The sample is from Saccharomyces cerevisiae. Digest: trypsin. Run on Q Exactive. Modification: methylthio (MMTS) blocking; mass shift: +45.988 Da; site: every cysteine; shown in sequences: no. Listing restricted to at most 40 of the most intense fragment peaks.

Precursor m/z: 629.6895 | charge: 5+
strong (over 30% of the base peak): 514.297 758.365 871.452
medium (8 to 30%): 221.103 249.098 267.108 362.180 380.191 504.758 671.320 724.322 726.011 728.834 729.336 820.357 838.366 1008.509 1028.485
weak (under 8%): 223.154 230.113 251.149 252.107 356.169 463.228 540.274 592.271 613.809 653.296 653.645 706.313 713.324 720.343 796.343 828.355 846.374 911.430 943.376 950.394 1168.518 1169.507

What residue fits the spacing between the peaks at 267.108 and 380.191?
The residue matching the gap of 113.083 is leucine or isoleucine (L/I), residue mass 113.084.

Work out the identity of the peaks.
514.297 y4, 758.365 y6, 871.452 y7, 1008.509 y8, 504.758 y8++, 540.274 y9++, 613.809 y10++, 671.320 y11++, 728.834 y12++, 726.011 y18+++, 267.108 b2, 380.191 b3, 724.322 b7, 838.366 b8, 249.098 b2-H2O, 362.180 b3-H2O, 463.228 b4-H2O, 592.271 b5-H2O, 706.313 b7-H2O, 820.357 b8-H2O, 1169.507 b11-H2O, 223.154 HL-CO internal, 251.149 HL internal, 252.107 HN internal, 356.169 AFH internal, 729.336 y12++ iso1

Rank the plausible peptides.
EHLTEGGNMAFHNHLN(+0.98)DFAHIEDPLER (prob. 90%) or EHLTEGGNMAFHN(+0.98)HLNDFAHIEDPLER (prob. 5%)
The doubt is over which residue is modified.

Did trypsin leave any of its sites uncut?
No.

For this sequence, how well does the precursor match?
From the calculated m/z, 629.6904, an error of -1.4 ppm follows.

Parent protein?
Inorganic phosphate transporter PHO84 (PHO84, P25297), residues 19 to 45.